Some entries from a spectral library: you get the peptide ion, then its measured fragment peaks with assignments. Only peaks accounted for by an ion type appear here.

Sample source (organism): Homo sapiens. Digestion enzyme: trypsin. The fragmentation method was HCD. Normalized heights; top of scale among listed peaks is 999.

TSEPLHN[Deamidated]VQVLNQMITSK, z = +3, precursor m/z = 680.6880
110.072 163 imm H
129.102 149 y1-H2O
147.113 181 y1
161.092 336 a2
171.077 266 b2-H2O
185.165 148 internal VL-CO
189.087 357 b2
199.072 94 internal SE-H2O
213.160 75 internal VL
217.083 71 internal SE
228.134 81 internal VQ
234.144 186 y2
243.109 157 internal NQ
300.118 246 b3-H2O
335.192 531 y3
356.194 83 internal LNQ
374.148 75 internal NQM
448.278 287 y4
495.239 291 b9-H2O++
504.243 280 b9++
553.785 78 b10++
562.296 75 y5-NH3
579.319 388 y5
690.352 271 y6-NH3
707.376 228 y6
804.389 136 y7-NH3
821.417 999 y7
861.975 139 y15++
879.429 213 b8
880.425 220 b8 iso1
917.976 177 y16-NH3++
918.484 282 y16-NH3++ iso1
934.495 577 y8
1007.481 498 b9
1033.568 275 y9
1106.545 434 b10
1161.625 71 y10
1162.635 80 y10 iso1
Confidence in the match: 0.99

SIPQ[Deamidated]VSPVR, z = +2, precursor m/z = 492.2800
158.093 13 y1-NH3
173.129 469 a2
175.119 120 y1
183.112 12 b2-H2O
199.108 246 internal PQ[Deamidated]-CO
201.124 59 b2
227.102 365 internal PQ[Deamidated]
326.172 51 internal PQ[Deamidated]V
354.215 56 y3-NH3
371.240 109 y3
383.217 104 y7-H2O++
392.223 446 y7++
458.272 409 y4
539.327 14 y5-H2O
557.341 999 y5
668.371 78 y6-H2O
686.384 387 y6
783.439 335 y7
Confidence in the match: 0.99